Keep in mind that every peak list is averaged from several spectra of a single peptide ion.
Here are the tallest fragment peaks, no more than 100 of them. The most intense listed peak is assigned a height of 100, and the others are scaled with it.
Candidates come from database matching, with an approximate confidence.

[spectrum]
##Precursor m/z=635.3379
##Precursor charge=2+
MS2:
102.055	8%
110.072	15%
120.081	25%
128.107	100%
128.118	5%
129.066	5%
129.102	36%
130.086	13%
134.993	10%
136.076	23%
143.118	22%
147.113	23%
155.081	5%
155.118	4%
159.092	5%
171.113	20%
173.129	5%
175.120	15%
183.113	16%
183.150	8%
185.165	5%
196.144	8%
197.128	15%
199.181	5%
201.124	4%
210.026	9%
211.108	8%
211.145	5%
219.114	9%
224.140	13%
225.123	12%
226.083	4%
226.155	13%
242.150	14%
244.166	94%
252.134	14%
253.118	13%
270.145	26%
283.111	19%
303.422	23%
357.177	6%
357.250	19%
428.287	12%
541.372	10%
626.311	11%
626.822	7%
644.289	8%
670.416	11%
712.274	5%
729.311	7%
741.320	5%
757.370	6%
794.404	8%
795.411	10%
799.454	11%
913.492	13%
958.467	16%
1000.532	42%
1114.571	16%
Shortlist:
#1 (ac)-INSNEELALPK - 99%
PTMs: acetylation on the N-terminus
Chemical formula: C55H92N14O20
Share of listed intensity explained: 59%
Bond coverage: 10 of 10
Taxon: Escherichia coli
Labelled peaks: [(102.055, "immonium E"), (128.107, "a1"), (129.102, "y1-H2O"), (130.086, "y1-NH3"), (147.113, "y1"), (183.150, "int. LP-CO"), (211.145, "int. LP"), (226.155, "y2-H2O"), (242.150, "a2"), (244.166, "y2"), (252.134, "b2-H2O"), (253.118, "b2-NH3"), (270.145, "b2"), (357.177, "b3"), (357.250, "y3"), (428.287, "y4"), (541.372, "y5"), (626.822, "parent-NH3(2+)"), (670.416, "y6"), (712.274, "b6-NH3"), (729.311, "b6"), (799.454, "y7"), (913.492, "y8"), (1000.532, "y9"), (1114.571, "y10")]

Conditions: Species: Escherichia coli. Ions fragmented via HCD.